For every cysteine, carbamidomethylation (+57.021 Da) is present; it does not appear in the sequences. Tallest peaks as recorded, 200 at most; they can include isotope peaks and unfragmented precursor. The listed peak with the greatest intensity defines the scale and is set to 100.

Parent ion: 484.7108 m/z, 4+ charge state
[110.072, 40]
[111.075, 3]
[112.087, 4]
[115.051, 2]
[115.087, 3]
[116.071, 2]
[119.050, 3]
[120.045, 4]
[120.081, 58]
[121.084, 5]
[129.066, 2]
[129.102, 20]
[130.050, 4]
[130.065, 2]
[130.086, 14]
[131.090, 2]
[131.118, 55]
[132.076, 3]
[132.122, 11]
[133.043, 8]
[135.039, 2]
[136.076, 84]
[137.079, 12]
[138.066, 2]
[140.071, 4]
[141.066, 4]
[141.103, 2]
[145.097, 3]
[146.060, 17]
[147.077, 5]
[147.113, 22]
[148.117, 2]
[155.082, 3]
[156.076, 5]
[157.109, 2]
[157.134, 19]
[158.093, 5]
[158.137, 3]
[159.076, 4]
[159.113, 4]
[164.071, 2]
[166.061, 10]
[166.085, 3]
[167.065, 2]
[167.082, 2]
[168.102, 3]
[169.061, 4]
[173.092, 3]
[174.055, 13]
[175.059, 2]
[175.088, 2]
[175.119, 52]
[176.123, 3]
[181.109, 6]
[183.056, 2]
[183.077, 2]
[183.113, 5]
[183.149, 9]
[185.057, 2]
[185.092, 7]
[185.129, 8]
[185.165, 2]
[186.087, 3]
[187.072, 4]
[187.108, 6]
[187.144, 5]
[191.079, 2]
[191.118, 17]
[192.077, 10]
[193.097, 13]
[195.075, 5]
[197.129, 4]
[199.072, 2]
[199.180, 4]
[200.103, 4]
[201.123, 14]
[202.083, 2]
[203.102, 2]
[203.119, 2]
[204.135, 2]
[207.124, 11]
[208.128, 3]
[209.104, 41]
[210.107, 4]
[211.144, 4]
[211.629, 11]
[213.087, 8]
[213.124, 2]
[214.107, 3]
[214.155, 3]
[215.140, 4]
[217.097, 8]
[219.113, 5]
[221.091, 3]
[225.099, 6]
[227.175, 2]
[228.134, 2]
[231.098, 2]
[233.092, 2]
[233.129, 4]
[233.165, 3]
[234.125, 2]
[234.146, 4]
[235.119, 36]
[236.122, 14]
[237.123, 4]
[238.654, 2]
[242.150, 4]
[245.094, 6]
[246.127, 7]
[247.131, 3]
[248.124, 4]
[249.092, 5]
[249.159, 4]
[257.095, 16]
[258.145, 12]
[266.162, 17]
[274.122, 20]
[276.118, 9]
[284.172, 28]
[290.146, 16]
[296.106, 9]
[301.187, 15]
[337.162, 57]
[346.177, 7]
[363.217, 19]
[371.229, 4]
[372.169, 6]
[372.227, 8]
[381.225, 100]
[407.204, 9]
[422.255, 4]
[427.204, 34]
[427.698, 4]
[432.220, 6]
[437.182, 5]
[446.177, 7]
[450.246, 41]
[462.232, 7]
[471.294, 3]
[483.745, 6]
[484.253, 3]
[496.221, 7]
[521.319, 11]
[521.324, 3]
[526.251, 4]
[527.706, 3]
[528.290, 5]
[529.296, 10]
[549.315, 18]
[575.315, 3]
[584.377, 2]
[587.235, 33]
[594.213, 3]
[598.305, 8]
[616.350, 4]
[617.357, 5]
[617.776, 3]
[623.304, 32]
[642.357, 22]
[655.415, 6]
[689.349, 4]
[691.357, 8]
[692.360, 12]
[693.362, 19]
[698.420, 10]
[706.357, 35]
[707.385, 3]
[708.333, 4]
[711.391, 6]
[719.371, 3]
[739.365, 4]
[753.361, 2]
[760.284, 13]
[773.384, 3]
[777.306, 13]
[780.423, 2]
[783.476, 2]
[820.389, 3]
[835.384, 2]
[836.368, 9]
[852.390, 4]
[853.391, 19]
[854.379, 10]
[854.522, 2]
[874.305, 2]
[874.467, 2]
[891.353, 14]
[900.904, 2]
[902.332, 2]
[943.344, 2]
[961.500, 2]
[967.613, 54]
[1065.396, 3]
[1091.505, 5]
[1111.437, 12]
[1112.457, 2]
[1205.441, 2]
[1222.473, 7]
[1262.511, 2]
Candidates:
1. AHQLVM[+15.9949]EGYNW[+3.9949]CHDR: 90%
Mods: oxidation on M6 and oxidation to kynurenine on W11; Molecular formula: C81H118N26O26S2; Monoisotopic mass: 1934.8152 Da; Error: -0.6 ppm; Matched intensity: 29%; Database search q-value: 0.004; Neutral mass: 1934.814 Da
Identified fragments: immonium H = 110.07, immonium H M+1 = 111.08, immonium R-NH3 = 112.09, immonium C(cam) = 133.04, immonium Y = 136.08, immonium Y M+1 = 137.08, y1-H2O = 157.11, y1-NH3 = 158.09, y1 = 175.12, y1 M+1 = 176.12, a2 = 181.11, b2 = 209.10, b2 M+1 = 210.11, y3^2 = 214.11, y2 = 290.15, b3 = 337.16, y3 = 427.20, y6^2 = 446.18, b4 = 450.25, a5 = 521.32, b5 = 549.32, y4 = 587.24, y5-NH3 = 760.28, y5 = 777.31, y6 = 891.35, y8 = 1111.44, y9-H2O = 1222.47

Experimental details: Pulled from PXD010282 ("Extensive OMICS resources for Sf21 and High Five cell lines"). Species in the dataset: Spodoptera frugiperda and Trichoplusia ni. Sample details: strain: Sf21; material: cells; extract: tryptic peptides, high pH reversed-phase prefractionated; method: MaxQuant Andromeda peak list, HCD FTMS. The digestion used trypsin. Fragment m/z values are singly charged equivalents where a charge could be assigned, and as recorded otherwise.